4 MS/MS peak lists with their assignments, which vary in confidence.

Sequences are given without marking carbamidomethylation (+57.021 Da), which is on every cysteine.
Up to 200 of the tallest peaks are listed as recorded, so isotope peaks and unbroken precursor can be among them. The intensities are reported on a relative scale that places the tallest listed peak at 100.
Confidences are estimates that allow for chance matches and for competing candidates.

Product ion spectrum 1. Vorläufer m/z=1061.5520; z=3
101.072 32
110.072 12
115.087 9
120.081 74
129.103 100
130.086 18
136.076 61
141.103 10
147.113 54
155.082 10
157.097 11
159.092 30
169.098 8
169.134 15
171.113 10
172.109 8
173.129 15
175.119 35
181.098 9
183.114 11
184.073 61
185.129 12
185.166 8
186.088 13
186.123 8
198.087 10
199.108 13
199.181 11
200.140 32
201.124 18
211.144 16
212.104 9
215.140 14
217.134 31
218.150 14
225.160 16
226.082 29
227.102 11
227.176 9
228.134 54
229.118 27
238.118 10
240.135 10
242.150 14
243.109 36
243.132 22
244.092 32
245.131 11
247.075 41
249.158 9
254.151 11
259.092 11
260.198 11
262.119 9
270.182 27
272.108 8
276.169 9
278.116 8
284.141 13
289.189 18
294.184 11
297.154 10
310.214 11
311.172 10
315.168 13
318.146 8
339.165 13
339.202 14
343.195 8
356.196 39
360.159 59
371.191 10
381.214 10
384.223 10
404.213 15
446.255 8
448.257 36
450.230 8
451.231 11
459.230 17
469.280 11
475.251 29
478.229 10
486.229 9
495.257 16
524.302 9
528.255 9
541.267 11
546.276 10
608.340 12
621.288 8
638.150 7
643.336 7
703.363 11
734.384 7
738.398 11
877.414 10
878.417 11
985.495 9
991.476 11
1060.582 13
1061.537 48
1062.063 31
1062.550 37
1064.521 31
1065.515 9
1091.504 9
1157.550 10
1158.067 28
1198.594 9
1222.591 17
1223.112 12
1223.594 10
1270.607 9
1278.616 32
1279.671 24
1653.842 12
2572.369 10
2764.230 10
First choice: GVINQLLESVALEQEREALN[+0.9840]AAEEVADAAK picked at isotope +1 [moderate, 70%] / GVINQLLESVALEQ[+0.9840]EREALNAAEEVADAAK picked at isotope +1 [very weak, 10%] / GVINQLLESVALEQEREALNAAEEVADAAK picked at isotope +2 [very weak, 10%]
The extra dalton could be deamidation or an isotope peak.
Protein: 5-aminolevulinate synthase, mitochondrial (alv-1, Q7RVY5)
Fragment assignments (best match): 147.113 = y1; 218.150 = y2; 289.189 = y3; 404.213 = y4; 475.251 = y5; 703.363 = y7; 1158.067 = y22(2+); 1222.591 = y23(2+); 157.097 = b2; 270.182 = b3; 384.223 = b4; 130.086 = y1-NH3; 200.140 = y2-H2O; 201.124 = y2-NH3; 495.257 = b5-NH3; 608.340 = b6-NH3; 129.103 = a2; 371.191 = LEQ internal; 469.280 = INQL internal; 486.229 = EREA internal; 101.072 = imm. Q

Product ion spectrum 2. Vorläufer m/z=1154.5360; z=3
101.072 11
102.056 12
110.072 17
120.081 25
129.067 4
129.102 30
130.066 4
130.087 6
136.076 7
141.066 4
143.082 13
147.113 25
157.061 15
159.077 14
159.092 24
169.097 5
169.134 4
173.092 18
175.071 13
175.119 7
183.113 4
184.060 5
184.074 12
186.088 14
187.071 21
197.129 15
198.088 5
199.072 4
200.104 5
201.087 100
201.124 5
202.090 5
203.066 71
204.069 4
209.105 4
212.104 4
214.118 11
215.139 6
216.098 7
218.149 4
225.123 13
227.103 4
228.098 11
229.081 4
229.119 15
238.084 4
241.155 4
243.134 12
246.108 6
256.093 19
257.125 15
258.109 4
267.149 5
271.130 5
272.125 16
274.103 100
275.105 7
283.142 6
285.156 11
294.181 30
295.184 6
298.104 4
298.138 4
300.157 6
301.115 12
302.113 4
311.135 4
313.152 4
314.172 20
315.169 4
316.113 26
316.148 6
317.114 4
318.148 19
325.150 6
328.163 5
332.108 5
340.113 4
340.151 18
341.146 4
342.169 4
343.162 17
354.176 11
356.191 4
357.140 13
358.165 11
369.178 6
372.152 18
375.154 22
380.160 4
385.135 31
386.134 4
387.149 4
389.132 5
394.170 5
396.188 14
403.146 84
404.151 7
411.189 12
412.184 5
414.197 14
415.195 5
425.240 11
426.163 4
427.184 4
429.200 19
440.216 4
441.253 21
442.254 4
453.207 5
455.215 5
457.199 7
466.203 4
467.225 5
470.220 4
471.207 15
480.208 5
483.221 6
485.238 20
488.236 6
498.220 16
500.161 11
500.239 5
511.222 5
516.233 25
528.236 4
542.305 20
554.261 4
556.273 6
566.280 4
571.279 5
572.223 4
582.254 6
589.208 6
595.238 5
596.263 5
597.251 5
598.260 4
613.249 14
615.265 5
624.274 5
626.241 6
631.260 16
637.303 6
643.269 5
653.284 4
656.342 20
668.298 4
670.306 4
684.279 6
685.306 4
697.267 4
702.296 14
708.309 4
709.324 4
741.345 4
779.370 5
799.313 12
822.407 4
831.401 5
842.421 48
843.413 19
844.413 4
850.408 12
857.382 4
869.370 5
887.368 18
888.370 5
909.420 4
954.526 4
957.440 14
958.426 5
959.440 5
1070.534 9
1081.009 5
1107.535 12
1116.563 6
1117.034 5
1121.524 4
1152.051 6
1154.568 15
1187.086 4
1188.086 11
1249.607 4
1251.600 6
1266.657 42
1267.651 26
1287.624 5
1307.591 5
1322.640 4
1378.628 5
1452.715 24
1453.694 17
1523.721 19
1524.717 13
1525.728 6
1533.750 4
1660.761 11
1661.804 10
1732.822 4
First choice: SDAELDANAAEAAAAAQSAAHAGEPVLDWNTFFK picked at isotope +2 [moderate, 65%] / SDAELDANAAEAAAAAQ[+0.9840]SAAHAGEPVLDWNTFFK picked at isotope +1 [very weak, 30%]
The extra dalton could be deamidation or an isotope peak.
Protein: Presequence translocated-associated motor subunit pam17, mitochondrial (pam17, Q7SEE1)
Fragment assignments (best match): 147.113 = y1; 294.181 = y2; 441.253 = y3; 542.305 = y4; 656.342 = y5; 842.421 = y6; 957.440 = y7; 1070.534 = y8; 1266.657 = y10; 1452.715 = y12; 1187.086 = y23(2+); 1251.600 = y24(2+); 1322.640 = y26(2+); 203.066 = b2; 274.103 = b3; 403.146 = b4; 516.233 = b5; 631.260 = b6; 702.296 = b7; 887.368 = b9; 958.426 = b10; 129.102 = y1-H2O; 130.087 = y1-NH3; 470.220 = y7-H2O(2+); 1249.607 = y10-NH3; 822.407 = y14-NH3(2+); 1107.535 = y21-NH3(2+); 256.093 = b3-H2O; 385.135 = b4-H2O; 498.220 = b5-H2O; 613.249 = b6-H2O; 684.279 = b7-H2O; 799.313 = b8-NH3; 869.370 = b9-H2O; 175.071 = a2; 246.108 = a3; 375.154 = a4; 488.236 = a5; 129.067 = AG internal; 141.066 = SA-H2O internal; 143.082 = AA internal; 159.077 = SA internal; 169.134 = PV-CO internal; 173.092 = AE-CO internal; 186.088 = AN internal; 187.071 = DA internal; 197.129 = PV internal; 198.088 = QS-H2O internal; 200.104 = AQ internal; 201.087 = AE internal; 201.124 = LD-CO internal; 209.105 = AH internal; 214.118 = AAA internal; 215.139 = EL-CO internal; 216.098 = QS internal; 225.123 = EL-H2O internal; 227.103 = EP internal; 229.119 = LD internal; 243.134 = EL internal; 257.125 = ANA internal; 258.109 = AGE internal; 272.125 = AAE internal; 285.156 = AAAA internal; 298.104 = DAE-H2O internal; 300.157 = LDA internal; 301.115 = DAN internal; 302.113 = DW internal; 314.172 = AEL internal; 316.113 = DAE internal; 328.163 = ANAA internal; 343.162 = AAEA internal; 372.152 = DANA internal; 414.197 = LDAN internal; 415.195 = LDW internal; 425.240 = PVLD internal; 429.200 = DAEL internal; 101.072 = imm. Q; 102.056 = imm. E; 110.072 = imm. H; 120.081 = imm. F; 159.092 = imm. W; 202.090 = AE internal 13C; 204.069 = b2 13C; 275.105 = b3 13C; 295.184 = y2 13C; 317.114 = DAE internal 13C; 404.151 = b4 13C; 442.254 = y3 13C; 888.370 = b9 13C; 1267.651 = y10 13C

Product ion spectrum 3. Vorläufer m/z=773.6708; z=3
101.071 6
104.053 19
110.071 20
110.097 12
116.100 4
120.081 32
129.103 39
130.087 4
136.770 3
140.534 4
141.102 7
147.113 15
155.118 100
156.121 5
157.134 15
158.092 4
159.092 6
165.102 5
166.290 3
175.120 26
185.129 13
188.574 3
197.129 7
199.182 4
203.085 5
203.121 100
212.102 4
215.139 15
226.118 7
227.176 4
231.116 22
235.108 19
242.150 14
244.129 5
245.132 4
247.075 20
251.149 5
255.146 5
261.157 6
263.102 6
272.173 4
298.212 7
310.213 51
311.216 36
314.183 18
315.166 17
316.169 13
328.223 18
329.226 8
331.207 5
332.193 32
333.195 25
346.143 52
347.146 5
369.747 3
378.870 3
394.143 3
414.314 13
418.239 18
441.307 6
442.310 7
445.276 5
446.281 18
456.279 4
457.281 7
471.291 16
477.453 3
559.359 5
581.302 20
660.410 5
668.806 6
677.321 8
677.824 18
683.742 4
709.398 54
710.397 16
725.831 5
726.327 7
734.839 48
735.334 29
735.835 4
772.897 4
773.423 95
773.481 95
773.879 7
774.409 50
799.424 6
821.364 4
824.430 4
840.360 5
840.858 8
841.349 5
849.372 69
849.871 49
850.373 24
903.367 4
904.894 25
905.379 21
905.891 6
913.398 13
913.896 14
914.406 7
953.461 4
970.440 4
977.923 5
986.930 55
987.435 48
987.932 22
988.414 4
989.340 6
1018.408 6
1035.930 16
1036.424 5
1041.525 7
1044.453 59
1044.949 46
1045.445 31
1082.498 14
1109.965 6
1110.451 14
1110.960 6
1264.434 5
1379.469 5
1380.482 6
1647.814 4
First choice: VMDFQGGDDRDEEDKYSGVR picked at isotope +1 [very strong, 99%]
Calculated monoisotopic mass: 2316.9917 Da
Share of listed intensity explained: 52%
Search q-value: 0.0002
Protein: LsmAD domain-containing protein (NCU05400, Q1K8R9)
Fragment assignments: 175.120 = y1; 331.207 = y3; 418.239 = y4; 581.302 = y5; 709.398 = y6; 824.430 = y7; 953.461 = y8; 1082.498 = y9; 677.321 = y11(2+); 734.839 = y12(2+); 849.372 = y15(2+); 913.398 = y16(2+); 986.930 = y17(2+); 1044.453 = y18(2+); 1109.965 = y19(2+); 231.116 = b2; 346.143 = b3; 158.092 = y1-NH3; 314.183 = y3-NH3; 668.806 = y11-NH3(2+); 725.831 = y12-H2O(2+); 726.327 = y12-NH3(2+); 840.360 = y15-H2O(2+); 840.858 = y15-NH3(2+); 904.894 = y16-NH3(2+); 977.923 = y17-H2O(2+); 1035.930 = y18-NH3(2+); 203.121 = a2; 235.108 = DF-CO internal; 244.129 = DK internal; 247.075 = MD internal; 263.102 = DF internal; 394.143 = MDF internal; 101.071 = imm. Q; 104.053 = imm. M; 120.081 = imm. F; 347.146 = b3 13C; 677.824 = y11(2+) 13C; 710.397 = y6 13C; 735.334 = y12(2+) 13C; 735.835 = y12(2+) 13C2; 849.871 = y15(2+) 13C; 850.373 = y15(2+) 13C2; 913.896 = y16(2+) 13C; 987.435 = y17(2+) 13C; 987.932 = y17(2+) 13C2; 1036.424 = y18-NH3(2+) 13C; 1044.949 = y18(2+) 13C; 1045.445 = y18(2+) 13C2

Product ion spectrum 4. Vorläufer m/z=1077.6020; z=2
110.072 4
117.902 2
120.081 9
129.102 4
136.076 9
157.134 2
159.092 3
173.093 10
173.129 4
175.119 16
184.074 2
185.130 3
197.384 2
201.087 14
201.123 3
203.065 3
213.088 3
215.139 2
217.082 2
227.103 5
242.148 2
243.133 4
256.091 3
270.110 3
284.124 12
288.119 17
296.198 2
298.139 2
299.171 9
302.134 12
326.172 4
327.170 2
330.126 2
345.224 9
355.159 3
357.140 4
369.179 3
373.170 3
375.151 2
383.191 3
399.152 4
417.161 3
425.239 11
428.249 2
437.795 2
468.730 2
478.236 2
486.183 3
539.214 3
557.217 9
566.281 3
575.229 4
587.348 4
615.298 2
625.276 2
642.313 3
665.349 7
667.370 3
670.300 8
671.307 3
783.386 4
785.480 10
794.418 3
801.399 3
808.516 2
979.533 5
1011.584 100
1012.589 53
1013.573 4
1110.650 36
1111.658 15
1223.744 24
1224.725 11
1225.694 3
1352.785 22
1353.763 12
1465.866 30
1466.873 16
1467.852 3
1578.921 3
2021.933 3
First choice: AETADSILELVPEVVLEVAR picked at isotope +1 [strong, 90%]
Calculated monoisotopic mass: 2152.1627 Da
Share of listed intensity explained: 75%
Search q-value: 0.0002
Protein: Thiamine-phosphate pyrophosphorylase (NCU11173, A7UVT5)
Fragment assignments: 175.119 = y1; 345.224 = y3; 587.348 = y5; 785.480 = y7; 1011.584 = y9; 1110.650 = y10; 1223.744 = y11; 1352.785 = y12; 1465.866 = y13; 201.087 = b2; 302.134 = b3; 373.170 = b4; 575.229 = b6; 801.399 = b8; 284.124 = b3-H2O; 355.159 = b4-H2O; 557.217 = b6-H2O; 670.300 = b7-H2O; 783.386 = b8-H2O; 173.093 = a2; 173.129 = SI-CO internal; 201.123 = SI internal; 203.065 = DS internal; 215.139 = LE-CO internal; 227.103 = PE internal; 243.133 = LE internal; 270.110 = TAD-H2O internal; 288.119 = TAD internal; 326.172 = VPE internal; 375.151 = TADS internal; 417.161 = ETAD internal; 425.239 = VPEV internal; 667.370 = PEVVLE internal; 671.307 = b7-H2O 13C; 1012.589 = y9 13C; 1111.658 = y10 13C; 1466.873 = y13 13C

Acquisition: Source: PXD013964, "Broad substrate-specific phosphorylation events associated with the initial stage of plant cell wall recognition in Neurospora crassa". The sample under study is from Neurospora crassa. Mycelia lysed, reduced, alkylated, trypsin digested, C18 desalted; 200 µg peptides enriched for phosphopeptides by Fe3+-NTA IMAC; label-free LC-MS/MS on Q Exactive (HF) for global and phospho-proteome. Conditions of this sample: strain: FGSC 2489; genotype: wild type; medium: Vogel's salts, pre-grown on 2% sucrose; treatment: D-galacturonic acid + L-rhamnose; dose: 1 mM each; time: 2 minute. Digest: trypsin.